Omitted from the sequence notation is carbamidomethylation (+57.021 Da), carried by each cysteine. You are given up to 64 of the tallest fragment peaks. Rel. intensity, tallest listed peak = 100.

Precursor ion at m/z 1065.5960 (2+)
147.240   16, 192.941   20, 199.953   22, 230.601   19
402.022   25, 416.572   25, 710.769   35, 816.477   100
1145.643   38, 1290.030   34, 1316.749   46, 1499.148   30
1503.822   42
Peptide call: SIIEIASTGIESLPVNFALR (60%); else something unlisted (40%)
Peak annotations:
- y7, 816.477
- y10, 1145.643
- y14, 1503.822

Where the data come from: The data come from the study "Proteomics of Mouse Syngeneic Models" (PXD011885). Organism of origin: Mus musculus. Recorded for this sample: strain: 4T1; tumor type: breast cancer; extract: membrane-enriched fraction. Digested with trypsin. Instrument = Q Exactive; fragmentation = HCD.